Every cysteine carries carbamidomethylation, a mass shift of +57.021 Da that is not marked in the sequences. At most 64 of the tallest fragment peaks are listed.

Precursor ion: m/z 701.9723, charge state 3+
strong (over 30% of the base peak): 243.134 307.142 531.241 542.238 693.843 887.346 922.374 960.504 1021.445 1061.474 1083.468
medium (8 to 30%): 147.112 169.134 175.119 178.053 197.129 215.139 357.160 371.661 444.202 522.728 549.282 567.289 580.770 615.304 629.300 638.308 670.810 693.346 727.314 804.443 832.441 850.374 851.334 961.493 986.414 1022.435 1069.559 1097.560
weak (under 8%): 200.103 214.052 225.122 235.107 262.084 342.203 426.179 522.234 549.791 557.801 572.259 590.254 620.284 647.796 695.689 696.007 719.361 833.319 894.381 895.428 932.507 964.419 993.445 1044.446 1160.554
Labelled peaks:
y1 175.119
y5 567.289
y6 727.314
y7 887.346
y8 986.414
y9 1083.468
y9(2+) 542.238
b5 590.254
b7 851.334
b7(2+) 426.179
b8 922.374
b9 1021.445
y5-18 549.282
b7-18 833.319
a8 894.381
a9 993.445
PVC internal 357.160
Assignment: KATCECTAVPVCCGTAYR (prob. 99%)
Share of listed intensity explained: 37%; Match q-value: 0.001; Neutral mass: 2102.895 Da; Residues the ladder does not order: K1-E5, C6-T7, G14-Y17
Another precursor seems to contribute: RLGMFNIQHCK (2+), giving y1 147.112, y2 307.142, y3 444.202, y4 572.259, b6 719.361, b8 960.504, b9 1097.560

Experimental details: Peptides were produced with trypsin as the protease.